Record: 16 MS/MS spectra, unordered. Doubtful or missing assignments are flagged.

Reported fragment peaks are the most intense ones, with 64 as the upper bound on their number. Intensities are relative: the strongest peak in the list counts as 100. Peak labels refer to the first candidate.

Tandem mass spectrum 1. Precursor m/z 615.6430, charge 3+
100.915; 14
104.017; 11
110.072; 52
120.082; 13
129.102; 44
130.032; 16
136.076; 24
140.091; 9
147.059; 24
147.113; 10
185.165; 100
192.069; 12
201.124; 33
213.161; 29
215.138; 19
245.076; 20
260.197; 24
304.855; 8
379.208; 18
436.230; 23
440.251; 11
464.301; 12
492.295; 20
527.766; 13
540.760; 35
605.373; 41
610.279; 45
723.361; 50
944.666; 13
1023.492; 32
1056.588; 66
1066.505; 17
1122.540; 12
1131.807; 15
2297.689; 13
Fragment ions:
* 436.230 = y4
* 610.279 = y5 +C[+71.0371]
* 723.361 = y6 +I
* 1066.505 = y9 +DEV
* 379.208 = b4
* 492.295 = b5 +L
* 605.373 = b6 +I
* 1023.492 = b9 +C[+71.0371]DE
* 1122.540 = b10 +V
* 464.301 = a5
* 110.072 = imm H
* 120.082 = imm F
Best hit: HGALLIC[+71.0371]DEVIC[+71.0371]GFGR
Match confidence: probable
Competing matches: none close
Neutral mass: 1843.907 Da

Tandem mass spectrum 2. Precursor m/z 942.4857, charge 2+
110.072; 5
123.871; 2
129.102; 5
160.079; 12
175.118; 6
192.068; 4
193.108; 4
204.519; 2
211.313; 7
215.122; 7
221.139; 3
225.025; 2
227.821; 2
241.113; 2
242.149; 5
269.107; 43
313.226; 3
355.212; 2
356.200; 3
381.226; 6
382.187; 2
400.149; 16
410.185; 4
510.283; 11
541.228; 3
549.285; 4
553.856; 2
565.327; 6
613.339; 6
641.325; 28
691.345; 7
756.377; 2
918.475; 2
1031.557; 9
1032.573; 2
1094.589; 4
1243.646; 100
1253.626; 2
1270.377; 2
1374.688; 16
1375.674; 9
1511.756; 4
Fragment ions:
* 175.118 = y1 +R
* 549.285 = y4 +TC[+71.0371]V
* 691.345 = y6 +AA
* 918.475 = y8 +QV
* 1031.557 = y9 +L
* 1243.646 = y11 +PD
* 1374.688 = y12 +M
* 1511.756 = y13 +H
* 756.377 = y13^2
* 510.283 = b4
* 641.325 = b5 +M
* 355.212 = b3-H2O
* 356.200 = b3-NH3
* 241.113 = internal MH-CO
* 242.149 = internal LQ
* 269.107 = internal MH
* 382.187 = internal IMH
* 400.149 = internal MHM
* 110.072 = imm H
Best hit: KIMHMPDLQVAATC[+71.0371]VR
Match confidence: probable
Competing matches: none close
Neutral mass: 1882.957 Da

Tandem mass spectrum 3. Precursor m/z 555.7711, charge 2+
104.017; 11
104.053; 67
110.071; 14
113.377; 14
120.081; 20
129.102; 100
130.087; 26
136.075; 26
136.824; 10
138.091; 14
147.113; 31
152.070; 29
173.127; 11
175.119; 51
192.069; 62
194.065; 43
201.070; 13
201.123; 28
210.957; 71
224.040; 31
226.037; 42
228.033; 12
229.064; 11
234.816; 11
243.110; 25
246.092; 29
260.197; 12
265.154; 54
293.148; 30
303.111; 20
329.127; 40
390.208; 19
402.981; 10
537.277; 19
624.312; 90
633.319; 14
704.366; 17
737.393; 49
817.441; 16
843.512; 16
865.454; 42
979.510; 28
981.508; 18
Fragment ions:
* 175.119 = y1 +R
* 390.208 = y3 +TN
* 537.277 = y4 +F
* 624.312 = y5 +S
* 737.393 = y6 +L
* 865.454 = y8 +GA
* 979.510 = y9 +N
* 246.092 = b2 +MN
* 303.111 = b3 +G
* 229.064 = b2-NH3
* 243.110 = internal NGA
* 104.053 = imm M
* 120.081 = imm F
Best hit: MNGALSFTNR
Match confidence: secure
Competing matches: none close
Matched intensity: 36% | Neutral mass: 1109.528 Da | Order not fixed by the main ion series: T8-N9

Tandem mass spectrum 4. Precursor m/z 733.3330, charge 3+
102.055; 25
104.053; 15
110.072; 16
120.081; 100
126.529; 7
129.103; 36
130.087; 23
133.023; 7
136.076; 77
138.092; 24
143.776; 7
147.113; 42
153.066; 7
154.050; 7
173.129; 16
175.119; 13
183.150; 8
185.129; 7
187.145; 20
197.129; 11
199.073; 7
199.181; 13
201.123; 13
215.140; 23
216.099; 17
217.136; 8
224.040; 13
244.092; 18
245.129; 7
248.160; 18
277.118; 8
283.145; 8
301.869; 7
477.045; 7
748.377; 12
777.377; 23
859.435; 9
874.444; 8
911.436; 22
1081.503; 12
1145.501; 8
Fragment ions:
* 147.113 = y1 +K
* 248.160 = y2 +T
* 748.377 = y6
* 911.436 = y7 +Y
* 1145.501 = y9 +SM(+15.99)
* 777.377 = b6
* 129.103 = y1-H2O
* 130.087 = y1-NH3
* 1081.503 = y9-CH4SO
* 187.145 = internal IT-CO
* 197.129 = internal IT-H2O
* 215.140 = internal IT
* 216.099 = internal NE-CO
* 244.092 = internal NE
* 277.118 = internal FE
* 102.055 = imm E
* 104.053 = imm M
* 120.081 = imm F
* 136.076 = imm Y
Best hit: KNELEYFESM(+15.99)YEEEITK
Match confidence: probable
Competing matches: none close
Matched intensity: 70% | Neutral mass: 2196.977 Da | Order not fixed by the main ion series: K1-Y6, F7-E8, S9-M10, E12-I15

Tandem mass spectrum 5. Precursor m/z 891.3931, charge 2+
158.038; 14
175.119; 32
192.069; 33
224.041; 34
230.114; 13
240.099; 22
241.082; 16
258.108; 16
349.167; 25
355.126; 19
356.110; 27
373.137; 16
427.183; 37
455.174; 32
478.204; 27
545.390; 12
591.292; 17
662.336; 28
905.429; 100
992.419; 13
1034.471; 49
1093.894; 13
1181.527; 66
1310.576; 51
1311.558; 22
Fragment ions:
* 175.119 = y1 +R
* 349.167 = y2 +C[+71.0371]
* 478.204 = y3 +E
* 591.292 = y4 +I
* 662.336 = y5 +A
* 905.429 = y7 +GW
* 1034.471 = y8 +E
* 1181.527 = y9 +F
* 1310.576 = y10 +E
* 258.108 = b2 +QE
* 373.137 = b3 +D
* 240.099 = b2-H2O
* 241.082 = b2-NH3
* 355.126 = b3-H2O
* 356.110 = b3-NH3
* 455.174 = b4-NH3
* 230.114 = a2
Best hit: QEDVEFEGWAIEC[+71.0371]R
Match confidence: probable
Competing matches: none close
Neutral mass: 1780.772 Da

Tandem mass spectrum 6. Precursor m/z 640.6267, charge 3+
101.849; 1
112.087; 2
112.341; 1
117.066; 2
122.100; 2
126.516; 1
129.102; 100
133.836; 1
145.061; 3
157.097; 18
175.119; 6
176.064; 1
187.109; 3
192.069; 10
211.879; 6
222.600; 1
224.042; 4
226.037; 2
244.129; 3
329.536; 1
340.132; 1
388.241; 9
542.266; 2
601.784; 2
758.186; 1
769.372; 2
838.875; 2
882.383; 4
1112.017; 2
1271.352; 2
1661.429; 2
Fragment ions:
* 838.875 = y14^2
* 244.129 = b2 +KD
* 129.102 = y1-H2O
Best hit: KDDDNSDYLC[+71.0371]AYIVSK
Match confidence: uncertain
Competing matches: none close
Neutral mass: 1918.858 Da

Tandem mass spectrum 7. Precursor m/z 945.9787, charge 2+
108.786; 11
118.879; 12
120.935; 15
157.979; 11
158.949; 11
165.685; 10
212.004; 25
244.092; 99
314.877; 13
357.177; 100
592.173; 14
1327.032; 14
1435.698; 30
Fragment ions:
* 1435.698 = y12
* 244.092 = b2 +DQ
* 357.177 = b3 +L
Best hit: DQLVPFM(+15.99)EGLLNKEEI
Match confidence: uncertain
Competing matches: none close
Neutral mass: 1889.943 Da

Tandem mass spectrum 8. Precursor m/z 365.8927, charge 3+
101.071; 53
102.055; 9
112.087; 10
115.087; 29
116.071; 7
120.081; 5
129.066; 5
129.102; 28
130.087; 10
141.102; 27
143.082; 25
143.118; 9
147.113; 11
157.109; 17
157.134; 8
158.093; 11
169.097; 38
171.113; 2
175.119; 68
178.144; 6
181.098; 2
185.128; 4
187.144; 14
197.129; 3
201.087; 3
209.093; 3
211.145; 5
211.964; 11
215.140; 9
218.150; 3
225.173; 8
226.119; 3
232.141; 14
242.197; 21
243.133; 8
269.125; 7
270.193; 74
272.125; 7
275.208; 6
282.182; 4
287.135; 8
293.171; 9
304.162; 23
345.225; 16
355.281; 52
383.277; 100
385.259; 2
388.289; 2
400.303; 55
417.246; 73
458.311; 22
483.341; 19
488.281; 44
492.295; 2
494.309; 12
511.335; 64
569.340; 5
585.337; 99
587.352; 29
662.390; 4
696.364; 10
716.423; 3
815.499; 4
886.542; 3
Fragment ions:
* 175.119 = y1 +R
* 304.162 = y2 +E
* 417.246 = y3 +I
* 488.281 = y4 +A
* 585.337 = y5 +P
* 293.171 = y5^2
* 270.193 = b2 +RL
* 383.277 = b3 +I
* 511.335 = b4 +Q
* 157.109 = y1-H2O
* 158.093 = y1-NH3
* 287.135 = y2-NH3
* 696.364 = y6-NH3
* 494.309 = b4-NH3
* 242.197 = a2
* 355.281 = a3
* 483.341 = a4
* 141.102 = internal PA-CO
* 157.134 = internal AI-CO
* 169.097 = internal PA
* 185.128 = internal AI
* 215.140 = internal IE-CO
* 226.119 = internal QP
* 243.133 = internal IE
* 282.182 = internal PAI
* 101.071 = imm Q
* 102.055 = imm E
* 112.087 = imm R-NH3
Best hit: RLIQPAIER
Match confidence: secure
Competing matches: none close
Matched intensity: 70% | Neutral mass: 1094.656 Da | Order not fixed by the main ion series: R1-L2

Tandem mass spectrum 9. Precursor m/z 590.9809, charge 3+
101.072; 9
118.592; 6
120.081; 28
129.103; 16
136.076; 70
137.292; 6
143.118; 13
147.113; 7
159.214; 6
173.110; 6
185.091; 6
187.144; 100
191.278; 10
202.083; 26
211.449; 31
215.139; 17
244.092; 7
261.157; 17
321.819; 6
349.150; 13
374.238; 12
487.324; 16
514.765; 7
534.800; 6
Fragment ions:
* 147.113 = y1 +K
* 261.157 = y2 +N
* 374.238 = y3 +L
* 487.324 = y4 +L
* 215.139 = b2 +TI
* 129.103 = y1-H2O
* 187.144 = a2
* 202.083 = internal SN
* 244.092 = internal NE
* 349.150 = internal SNF
* 120.081 = imm F
* 136.076 = imm Y
Best hit: TISNFYTTNEILLNK
Match confidence: probable
Competing matches: none close
Matched intensity: 75% | Neutral mass: 1769.921 Da | Order not fixed by the main ion series: T1-I2, S3-I11

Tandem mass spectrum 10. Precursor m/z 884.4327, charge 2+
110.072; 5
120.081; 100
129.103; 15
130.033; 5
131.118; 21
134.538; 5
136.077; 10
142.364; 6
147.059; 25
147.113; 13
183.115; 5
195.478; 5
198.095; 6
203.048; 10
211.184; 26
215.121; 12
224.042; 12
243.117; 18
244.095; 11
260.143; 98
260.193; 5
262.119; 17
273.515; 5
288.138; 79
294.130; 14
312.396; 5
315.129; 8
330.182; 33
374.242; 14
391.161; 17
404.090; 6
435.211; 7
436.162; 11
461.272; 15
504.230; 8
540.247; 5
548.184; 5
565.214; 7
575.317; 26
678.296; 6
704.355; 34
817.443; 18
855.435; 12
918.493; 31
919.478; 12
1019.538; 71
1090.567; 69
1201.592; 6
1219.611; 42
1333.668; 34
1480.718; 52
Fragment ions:
* 147.113 = y1 +K
* 260.193 = y2 +L
* 374.242 = y3 +N
* 461.272 = y4 +S
* 575.317 = y5 +N
* 704.355 = y6 +E
* 817.443 = y7 +L
* 918.493 = y8 +T
* 1019.538 = y9 +T
* 1090.567 = y10 +A
* 1219.611 = y11 +E
* 1333.668 = y12 +N
* 1480.718 = y13 +F
* 288.138 = b2 +LC[+71.0371]
* 435.211 = b3 +F
* 678.296 = b5 +NE
* 129.103 = y1-H2O
* 1201.592 = y11-H2O
* 260.143 = a2
* 244.095 = internal NE
* 262.119 = internal FN
* 315.129 = internal NEA
* 391.161 = internal FNE
* 436.162 = internal C[+71.0371]FN
* 120.081 = imm F
Best hit: LC[+71.0371]FNEATTLENSNLK
Match confidence: probable
Competing matches: none close
Neutral mass: 1766.851 Da

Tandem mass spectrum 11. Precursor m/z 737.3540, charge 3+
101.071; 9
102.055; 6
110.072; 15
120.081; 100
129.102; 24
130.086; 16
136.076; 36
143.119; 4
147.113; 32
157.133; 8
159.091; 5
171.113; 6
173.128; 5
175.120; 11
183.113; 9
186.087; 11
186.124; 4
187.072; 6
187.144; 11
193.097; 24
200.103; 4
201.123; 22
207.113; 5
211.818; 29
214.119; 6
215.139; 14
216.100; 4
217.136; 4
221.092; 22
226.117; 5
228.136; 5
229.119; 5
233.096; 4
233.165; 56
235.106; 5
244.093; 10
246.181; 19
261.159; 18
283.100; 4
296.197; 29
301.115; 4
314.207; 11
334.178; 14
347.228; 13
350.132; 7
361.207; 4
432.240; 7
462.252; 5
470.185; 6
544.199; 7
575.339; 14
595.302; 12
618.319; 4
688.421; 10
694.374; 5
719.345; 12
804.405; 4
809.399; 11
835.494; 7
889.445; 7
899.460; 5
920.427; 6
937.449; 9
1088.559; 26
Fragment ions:
* 147.113 = y1 +K
* 246.181 = y2 +V
* 347.228 = y3 +T
* 462.252 = y4 +D
* 575.339 = y5 +L
* 688.421 = y6 +L
* 835.494 = y7 +F
* 261.159 = b2 +LF
* 129.102 = y1-H2O
* 130.086 = y1-NH3
* 233.165 = a2
* 101.071 = imm Q
* 102.055 = imm E
* 110.072 = imm H
* 120.081 = imm F
Best hit: LFNGTHMESQDDFLLDTVK
Match confidence: probable
Competing matches: none close
Matched intensity: 42% | Neutral mass: 2209.040 Da | Order not fixed by the main ion series: L1-F2, N3-D12

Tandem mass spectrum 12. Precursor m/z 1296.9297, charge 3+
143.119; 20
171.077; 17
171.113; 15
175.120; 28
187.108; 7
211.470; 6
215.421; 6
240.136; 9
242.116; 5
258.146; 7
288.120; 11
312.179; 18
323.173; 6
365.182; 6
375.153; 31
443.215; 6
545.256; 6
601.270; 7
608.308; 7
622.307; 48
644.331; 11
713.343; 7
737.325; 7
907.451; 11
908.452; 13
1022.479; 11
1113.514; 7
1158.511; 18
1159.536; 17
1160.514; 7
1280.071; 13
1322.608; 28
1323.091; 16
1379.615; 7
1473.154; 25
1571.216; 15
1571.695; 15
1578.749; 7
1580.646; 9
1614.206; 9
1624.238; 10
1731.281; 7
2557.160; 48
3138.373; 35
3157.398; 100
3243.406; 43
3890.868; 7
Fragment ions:
* 175.120 = y1 +R
* 312.179 = y2 +H
* 622.307 = y4 +FY
* 737.325 = y5 +D
* 907.451 = y7 +GI
* 1280.071 = y21^2
* 171.113 = b2 +GL
* 258.146 = b3 +S
* 545.256 = b6 +TAD
* 644.331 = b7 +V
* 1571.216 = y27-NH3^2
* 1614.206 = y28-H2O^2
* 240.136 = b3-H2O
* 713.343 = b8-H2O
* 143.119 = a2
* 288.120 = internal TAD
* 375.153 = internal STAD
Best hit: GLSTADVSPNGIMSPFDESM(+15.99)TSLNLYHTGIDFYHR
Match confidence: favoured
Competing matches: GLSTADVSPNGIM(+15.99)SPFDESMTSLNLYHTGIDFYHR (outside chance)
Too few site-determining ions to place the modification firmly.
Neutral mass: 3887.767 Da

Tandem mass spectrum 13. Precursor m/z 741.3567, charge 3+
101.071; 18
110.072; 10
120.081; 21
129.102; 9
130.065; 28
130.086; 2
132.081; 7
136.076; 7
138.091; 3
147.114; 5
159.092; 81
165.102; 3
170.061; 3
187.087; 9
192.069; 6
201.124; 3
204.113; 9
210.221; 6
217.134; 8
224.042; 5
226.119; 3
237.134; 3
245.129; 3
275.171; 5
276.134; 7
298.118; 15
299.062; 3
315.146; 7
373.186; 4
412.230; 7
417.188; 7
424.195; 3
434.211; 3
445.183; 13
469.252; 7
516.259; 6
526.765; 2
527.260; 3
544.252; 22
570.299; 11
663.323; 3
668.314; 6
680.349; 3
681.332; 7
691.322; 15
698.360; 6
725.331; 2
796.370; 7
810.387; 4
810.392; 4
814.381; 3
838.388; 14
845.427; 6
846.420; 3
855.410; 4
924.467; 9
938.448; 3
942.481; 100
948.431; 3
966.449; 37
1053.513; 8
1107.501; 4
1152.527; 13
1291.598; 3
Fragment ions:
* 147.114 = y1 +K
* 275.171 = y3 +GA
* 138.091 = y3^2
* 412.230 = y4 +H
* 469.252 = y5 +G
* 570.299 = y6 +T
* 698.360 = y7 +Q
* 845.427 = y8 +F
* 942.481 = y9 +P
* 445.183 = b4
* 544.252 = b5 +V
* 691.322 = b6 +F
* 838.388 = b7 +F
* 966.449 = b8 +Q
* 1152.527 = b9 +W
* 129.102 = y1-H2O
* 130.086 = y1-NH3
* 201.124 = y2-NH3
* 680.349 = y7-H2O
* 681.332 = y7-NH3
* 924.467 = y9-H2O
* 1053.513 = y10-NH3
* 526.765 = y10-H2O^2
* 527.260 = y10-NH3^2
* 948.431 = b8-H2O
* 417.188 = a4
* 516.259 = a5
* 663.323 = a6
* 810.392 = a7
* 938.448 = a8
* 217.134 = internal PF-CO
* 226.119 = internal QP
* 237.134 = internal HV
* 245.129 = internal PF
* 276.134 = internal FQ
* 315.146 = internal QW
* 373.186 = internal QPF
* 424.195 = internal QTGH
* 668.314 = internal PFQTGH
* 101.071 = imm Q
* 110.072 = imm H
* 120.081 = imm F
* 136.076 = imm Y
* 159.092 = imm W
Best hit: GSYHVFFQWQPFQTGHGAK
Match confidence: secure
Competing matches: none close
Matched intensity: 80% | Neutral mass: 2221.048 Da | Order not fixed by the main ion series: G1-H4, G17-A18

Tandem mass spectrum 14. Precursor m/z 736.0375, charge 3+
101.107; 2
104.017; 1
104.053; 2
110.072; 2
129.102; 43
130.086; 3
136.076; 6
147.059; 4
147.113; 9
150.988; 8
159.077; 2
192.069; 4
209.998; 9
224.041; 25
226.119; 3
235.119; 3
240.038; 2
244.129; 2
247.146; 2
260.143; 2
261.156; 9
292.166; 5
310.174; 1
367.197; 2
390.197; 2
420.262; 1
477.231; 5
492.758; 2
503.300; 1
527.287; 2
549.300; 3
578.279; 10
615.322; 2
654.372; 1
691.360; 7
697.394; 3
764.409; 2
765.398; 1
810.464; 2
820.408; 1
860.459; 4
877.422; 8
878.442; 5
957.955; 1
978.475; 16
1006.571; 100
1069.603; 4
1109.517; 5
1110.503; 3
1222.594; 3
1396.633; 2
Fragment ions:
* 147.113 = y1 +K
* 261.156 = y2 +N
* 390.197 = y3 +E
* 477.231 = y4 +S
* 578.279 = y5 +T
* 691.360 = y6 +I
* 820.408 = y7 +E
* 877.422 = y8 +G
* 978.475 = y9 +T
* 1109.517 = y10 +M
* 1222.594 = y11 +L
* 1396.633 = y12 +C[+71.0371]
* 292.166 = b2 +KY
* 420.262 = b3 +K
* 654.372 = b5 +PH
* 810.464 = b7 +GV
* 492.758 = b8^2 +C[+71.0371]
* 549.300 = b9^2 +L
* 129.102 = y1-H2O
* 130.086 = y1-NH3
* 244.129 = y2-NH3
* 101.107 = a1
* 104.053 = imm M
* 110.072 = imm H
* 136.076 = imm Y
Best hit: KYKPHGVC[+71.0371]LMTGEITSENK
Match confidence: probable
Competing matches: none close
Neutral mass: 2205.091 Da

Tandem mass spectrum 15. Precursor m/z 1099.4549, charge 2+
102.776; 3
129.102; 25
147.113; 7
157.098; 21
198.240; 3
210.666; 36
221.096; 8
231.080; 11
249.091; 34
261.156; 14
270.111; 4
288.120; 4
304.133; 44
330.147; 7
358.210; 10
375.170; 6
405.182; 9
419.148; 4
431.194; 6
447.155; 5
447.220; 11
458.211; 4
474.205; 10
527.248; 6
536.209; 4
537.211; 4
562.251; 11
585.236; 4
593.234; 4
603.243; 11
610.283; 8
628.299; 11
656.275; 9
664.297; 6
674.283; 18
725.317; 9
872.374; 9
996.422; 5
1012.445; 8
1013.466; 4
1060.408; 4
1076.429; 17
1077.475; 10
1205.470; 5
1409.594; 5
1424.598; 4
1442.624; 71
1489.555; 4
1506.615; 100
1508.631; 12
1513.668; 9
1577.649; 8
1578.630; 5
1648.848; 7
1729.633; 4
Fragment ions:
* 147.113 = y1 +K
* 261.156 = y2 +N
* 447.220 = y4 +DA
* 562.251 = y5 +D
* 725.317 = y6 +Y
* 872.374 = y7 +F
* 1076.429 = y9 +GM(+15.99)
* 1205.470 = y10 +E
* 603.243 = y10^2
* 1409.594 = y12 +GF
* 1506.615 = y13 +P
* 1577.649 = y14 +A
* 157.098 = b2 +GV
* 304.133 = b3 +M(+15.99)
* 405.182 = b4 +T
* 1442.624 = y13-CH4SO
* 1513.668 = y14-CH4SO
* 474.205 = b5-H2O
* 628.299 = b7-CH4SO
* 674.283 = b7-H2O
* 129.102 = a2
* 221.096 = internal M(+15.99)T-CO
* 231.080 = internal M(+15.99)T-H2O
* 249.091 = internal M(+15.99)T
* 270.111 = internal SEA-H2O
* 288.120 = internal SEA
* 431.194 = internal PGFE
Best hit: GVM(+15.99)TSEAPGFEGM(+15.99)FYDDANK
Match confidence: secure
Competing matches: none close
Matched intensity: 72% | Neutral mass: 2196.895 Da | Order not fixed by the main ion series: G1-V2, S5-E6, G9-F10, G12-M13, D17-A18

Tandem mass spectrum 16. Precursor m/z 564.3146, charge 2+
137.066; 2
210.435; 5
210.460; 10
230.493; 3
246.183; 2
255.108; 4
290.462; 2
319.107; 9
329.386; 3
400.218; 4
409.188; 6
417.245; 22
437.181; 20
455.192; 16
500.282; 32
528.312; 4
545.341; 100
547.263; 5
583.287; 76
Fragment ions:
* 545.341 = y4
* 455.192 = b4
* 583.287 = b5 +K
* 528.312 = y4-NH3
* 437.181 = b4-H2O
Best hit: YYGAKELKR
Match confidence: outside chance
Competing matches: none close
Neutral mass: 1126.615 Da

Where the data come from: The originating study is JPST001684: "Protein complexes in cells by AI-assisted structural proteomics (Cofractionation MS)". This sample is of Bacillus subtilis subsp. subtilis str. 168 origin. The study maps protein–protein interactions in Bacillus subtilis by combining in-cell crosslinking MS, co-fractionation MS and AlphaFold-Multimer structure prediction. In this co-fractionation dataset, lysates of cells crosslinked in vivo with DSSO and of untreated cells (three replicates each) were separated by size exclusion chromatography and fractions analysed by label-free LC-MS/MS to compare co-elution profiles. Digestion protease: trypsin. Data were collected on Q Exactive.